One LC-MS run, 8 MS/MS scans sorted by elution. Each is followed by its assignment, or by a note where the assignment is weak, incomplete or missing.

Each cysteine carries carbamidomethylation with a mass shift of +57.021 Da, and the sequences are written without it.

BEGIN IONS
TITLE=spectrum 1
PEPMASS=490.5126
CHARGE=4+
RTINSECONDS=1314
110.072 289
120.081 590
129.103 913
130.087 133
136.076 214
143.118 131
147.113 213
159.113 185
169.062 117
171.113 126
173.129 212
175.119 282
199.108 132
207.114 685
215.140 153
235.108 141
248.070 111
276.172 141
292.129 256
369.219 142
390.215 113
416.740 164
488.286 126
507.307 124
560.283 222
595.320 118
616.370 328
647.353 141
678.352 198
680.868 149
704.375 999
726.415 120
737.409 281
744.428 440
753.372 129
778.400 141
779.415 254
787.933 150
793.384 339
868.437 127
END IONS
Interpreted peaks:
175.119	y1 +R
488.286	y4 +EIA
779.415	y7 +PGH
390.215	y7²⁺
560.283	y10²⁺ +PQN[Deamidated]
595.320	b16³⁺
110.072	Imm-H
136.076	Imm-Y
Possible identities:
#1 KLYHPSLPQN[Deamidated]PGHEIAR at M+1 [0.35]
#2 KLYHPSLPQ[Deamidated]NPGHEIAR at M+1 [0.05]
#3 something else [0.60]

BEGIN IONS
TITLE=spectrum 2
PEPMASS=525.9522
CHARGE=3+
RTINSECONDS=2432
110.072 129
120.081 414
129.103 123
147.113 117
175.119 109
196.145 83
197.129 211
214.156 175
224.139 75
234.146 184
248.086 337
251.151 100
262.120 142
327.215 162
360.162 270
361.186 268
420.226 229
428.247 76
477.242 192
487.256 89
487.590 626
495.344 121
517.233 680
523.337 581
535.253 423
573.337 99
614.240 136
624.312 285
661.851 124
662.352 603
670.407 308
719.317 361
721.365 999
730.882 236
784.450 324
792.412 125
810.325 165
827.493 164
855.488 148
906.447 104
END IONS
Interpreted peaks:
175.119	y1 +R
477.242	y4 +SNT
624.312	y5 +F
721.365	y6 +P
361.186	y6²⁺
906.447	y8 +NA
327.215	b3 +R[Methyl]GV
523.337	b5 +PV
670.407	b6 +F
784.450	b7 +N
855.488	b8 +A
428.247	b8²⁺
495.344	a5
827.493	a8
197.129	internal VP
262.120	internal FN
120.081	Imm-F
Possible identities:
#1 R[Methyl]GVPVFNAPFSNTR [0.85]
#2 something else [0.15]
Mods: methylation on R1
Elemental formula: C71H110N22O19
Bond coverage: 8 of 13

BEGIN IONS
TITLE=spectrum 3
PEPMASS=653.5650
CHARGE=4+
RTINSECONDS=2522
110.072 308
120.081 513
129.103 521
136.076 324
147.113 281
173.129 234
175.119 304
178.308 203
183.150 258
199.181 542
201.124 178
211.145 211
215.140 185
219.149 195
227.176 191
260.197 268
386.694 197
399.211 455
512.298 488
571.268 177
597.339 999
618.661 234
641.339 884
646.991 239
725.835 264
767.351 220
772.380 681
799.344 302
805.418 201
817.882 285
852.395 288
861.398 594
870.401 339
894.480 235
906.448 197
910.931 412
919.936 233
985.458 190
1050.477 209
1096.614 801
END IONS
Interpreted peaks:
175.119	y1 +R
399.211	y3 +SH
512.298	y4 +I
641.339	y5 +E
772.380	y6 +M
386.694	y6²⁺
870.401	b15²⁺
919.936	b16²⁺ +V
985.458	b17²⁺ +M
767.351	b13-H2O²⁺
817.882	b14-H2O²⁺
861.398	b15-H2O²⁺
910.931	b16-H2O²⁺
173.129	internal IS-CO
201.124	internal IS
110.072	Imm-H
Possible identities:
#1 RAEQELCNWHGLGTSVMEISHR at M+1 [0.90]
Mods: only the fixed ones
Elemental formula: C109H172N36O35S2
Bond coverage: 6 of 21

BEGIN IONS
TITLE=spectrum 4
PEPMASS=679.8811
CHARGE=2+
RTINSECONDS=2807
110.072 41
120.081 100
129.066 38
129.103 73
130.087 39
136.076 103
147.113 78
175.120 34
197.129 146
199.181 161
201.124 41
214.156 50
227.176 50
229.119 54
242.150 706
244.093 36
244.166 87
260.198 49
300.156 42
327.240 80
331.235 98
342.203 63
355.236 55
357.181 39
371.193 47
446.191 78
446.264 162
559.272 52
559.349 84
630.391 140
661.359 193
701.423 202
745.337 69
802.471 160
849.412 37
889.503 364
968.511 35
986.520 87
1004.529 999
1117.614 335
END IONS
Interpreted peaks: no assignments
Possible identities: no confident match

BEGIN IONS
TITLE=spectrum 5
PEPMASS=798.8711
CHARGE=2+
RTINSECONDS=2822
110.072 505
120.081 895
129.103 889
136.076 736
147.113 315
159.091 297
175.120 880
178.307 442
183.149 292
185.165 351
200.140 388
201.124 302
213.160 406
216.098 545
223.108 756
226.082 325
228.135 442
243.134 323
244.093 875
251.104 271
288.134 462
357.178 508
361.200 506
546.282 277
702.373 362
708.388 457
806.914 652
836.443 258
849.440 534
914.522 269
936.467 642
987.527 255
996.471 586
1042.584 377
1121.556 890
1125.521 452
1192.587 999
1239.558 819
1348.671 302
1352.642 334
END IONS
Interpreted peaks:
175.120	y1 +R
361.200	y2 +W
708.388	y5 +SFL
836.443	y6 +Q
996.471	y7 +C
1125.521	y8 +E
1239.558	y9 +N
1352.642	y10 +L
244.093	b2 +NE
357.178	b3 +L
226.082	b2-H2O
216.098	a2
120.081	Imm-F
159.091	Imm-W
Possible identities:
#1 NELNECQSFLWR at M+1 [0.99]
Mods: only the fixed ones
Elemental formula: C69H102N20O22S
Bond coverage: 8 of 11

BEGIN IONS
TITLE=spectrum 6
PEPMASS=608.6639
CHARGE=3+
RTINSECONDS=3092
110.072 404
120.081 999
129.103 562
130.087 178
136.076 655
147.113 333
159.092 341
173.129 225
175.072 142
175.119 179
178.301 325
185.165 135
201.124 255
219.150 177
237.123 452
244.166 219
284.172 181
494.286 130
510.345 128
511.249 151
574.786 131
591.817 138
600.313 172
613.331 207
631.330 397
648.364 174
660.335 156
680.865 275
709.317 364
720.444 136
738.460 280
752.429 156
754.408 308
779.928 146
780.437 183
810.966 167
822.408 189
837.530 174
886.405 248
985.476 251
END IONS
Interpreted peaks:
147.113	y1 +K
284.172	y2 +H
510.345	y4 +IL
738.460	y6 +EV
837.530	y7 +V
886.405	b8
985.476	b9 +V
129.103	y1-H2O
130.087	y1-NH3
720.444	y6-H2O
175.072	a2
110.072	Imm-H
136.076	Imm-Y
Possible identities:
#1 DSYQLHAAVVEVILHK at M+2 [0.55]
#2 DSYQ[Deamidated]LHAAVVEVILHK at M+1 [0.20]
#3 something else [0.25]
The 1 Da shift has two readings: isotope or deamidation.

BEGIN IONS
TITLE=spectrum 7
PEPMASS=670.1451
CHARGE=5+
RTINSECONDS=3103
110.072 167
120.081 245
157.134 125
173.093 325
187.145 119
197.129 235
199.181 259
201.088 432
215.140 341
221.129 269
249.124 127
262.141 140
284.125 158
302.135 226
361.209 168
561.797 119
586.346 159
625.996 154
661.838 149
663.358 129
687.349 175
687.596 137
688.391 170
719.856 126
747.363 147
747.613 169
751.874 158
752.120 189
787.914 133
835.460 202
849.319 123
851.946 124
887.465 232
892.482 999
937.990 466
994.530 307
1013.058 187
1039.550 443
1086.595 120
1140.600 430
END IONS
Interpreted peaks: no assignments
Possible identities: no peptide assigned

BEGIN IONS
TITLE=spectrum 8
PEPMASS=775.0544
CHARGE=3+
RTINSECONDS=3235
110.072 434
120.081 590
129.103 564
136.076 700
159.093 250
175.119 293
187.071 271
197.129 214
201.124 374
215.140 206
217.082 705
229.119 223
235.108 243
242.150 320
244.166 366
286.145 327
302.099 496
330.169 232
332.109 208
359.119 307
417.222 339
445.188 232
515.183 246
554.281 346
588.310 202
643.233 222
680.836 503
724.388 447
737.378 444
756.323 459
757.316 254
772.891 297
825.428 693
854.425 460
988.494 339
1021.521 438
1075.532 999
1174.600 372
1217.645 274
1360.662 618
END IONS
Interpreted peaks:
175.119	y1 +R
417.222	y4 +GAN
554.281	y5 +H
724.388	y7 +GL
825.428	y8 +T
988.494	y9 +Y
1075.532	y10 +S
1174.600	y11 +V
1360.662	y13 +GE
680.836	y13²⁺
737.378	y14²⁺ +I
772.891	y15²⁺ +A
854.425	y16²⁺ +Y
217.082	b2 +TD
330.169	b3 +L
187.071	internal GE
201.124	internal DL-CO
229.119	internal DL
235.108	internal YA
242.150	internal AIG
110.072	Imm-H
136.076	Imm-Y
Possible identities:
#1 TDLDGLYAIGEVSYTGLHGANR at M+1 [0.99]
Mods: none
Elemental formula: C101H156N28O35
Bond coverage: 14 of 21

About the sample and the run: Cleavage enzyme: trypsin. Instrument = Orbitrap Fusion Lumos; fragmentation = HCD.